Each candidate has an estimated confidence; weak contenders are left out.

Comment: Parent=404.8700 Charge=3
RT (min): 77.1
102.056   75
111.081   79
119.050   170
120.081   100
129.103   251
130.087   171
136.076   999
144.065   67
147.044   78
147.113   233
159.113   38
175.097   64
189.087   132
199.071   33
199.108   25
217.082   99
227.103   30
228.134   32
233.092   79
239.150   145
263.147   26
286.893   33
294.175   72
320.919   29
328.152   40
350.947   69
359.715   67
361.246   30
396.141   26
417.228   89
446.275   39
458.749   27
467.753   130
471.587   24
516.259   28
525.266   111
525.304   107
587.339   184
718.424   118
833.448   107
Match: YDTDGSKWIK (prob. 99%)
Modified residues: none; Elemental formula: C55H81N13O18; Theoretical neutral mass: 1211.5823 Da; Precursor mass error: +4.9 ppm; Matched intensity: 62%; Source protein: Actin-related protein 3 (ACTR3, P61158); Protein positions: 245-254; Neutral mass: 1211.588 Da
Labelled peaks: 129.103 y1-H2O; 130.087 y1-NH3; 136.076 imm. Y; 147.113 y1; 189.087 int. DT-CO; 199.071 int. DT-H2O; 217.082 int. DT; 359.715 y6^2+; 417.228 y7^2+; 446.275 y3; 458.749 y8-H2O^2+; 467.753 y8^2+; 516.259 y9-H2O^2+; 525.266 y9^2+; 718.424 y6; 833.448 y7

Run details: Sample source (organism): Homo sapiens. Conditions of this sample: material: colorectal tissue, microdissected cells (FFPE); clinical group: adenoma. Protease: trypsin. Frag. method: HCD.